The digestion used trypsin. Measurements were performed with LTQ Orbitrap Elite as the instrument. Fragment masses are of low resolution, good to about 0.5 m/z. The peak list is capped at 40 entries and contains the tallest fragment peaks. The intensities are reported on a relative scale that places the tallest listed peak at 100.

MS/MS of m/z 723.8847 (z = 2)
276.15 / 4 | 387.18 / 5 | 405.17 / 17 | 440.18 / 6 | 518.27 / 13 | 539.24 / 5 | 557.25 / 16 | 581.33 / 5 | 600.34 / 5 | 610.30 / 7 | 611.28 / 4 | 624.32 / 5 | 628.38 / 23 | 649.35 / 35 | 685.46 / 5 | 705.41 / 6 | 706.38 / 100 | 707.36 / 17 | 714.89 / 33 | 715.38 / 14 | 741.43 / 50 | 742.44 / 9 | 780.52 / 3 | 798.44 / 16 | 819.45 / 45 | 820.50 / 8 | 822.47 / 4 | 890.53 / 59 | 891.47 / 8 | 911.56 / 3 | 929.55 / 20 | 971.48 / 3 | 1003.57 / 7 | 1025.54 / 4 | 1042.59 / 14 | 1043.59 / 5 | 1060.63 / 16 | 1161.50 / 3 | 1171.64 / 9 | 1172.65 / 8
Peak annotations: 276.15 -> y2; 405.17 -> y3; 518.27 -> y4; 649.35 -> y5; 706.38 -> y6; 819.45 -> y7; 890.53 -> y8; 1003.57 -> y9; 1060.63 -> y10; 1161.50 -> y11; 581.33 -> y11++; 557.25 -> b6; 628.38 -> b7; 741.43 -> b8; 798.44 -> b9; 929.55 -> b10; 1042.59 -> b11; 1171.64 -> b12; 539.24 -> b6-H2O; 610.30 -> b7-H2O; 780.52 -> b9-H2O; 911.56 -> b10-H2O; 1025.54 -> b11-NH3; 600.34 -> a7; 714.89 -> prec-H2O++; 707.36 -> y6 isotope; 742.44 -> b8 isotope; 820.50 -> y7 isotope; 891.47 -> y8 isotope; 1172.65 -> b12 isotope
First choice: ADVTGIALGMIETR [very strong, 99%]
Molecular formula: C61H107N17O21S; Mass error: +0.0 ppm; Bonds covered: 10 of 13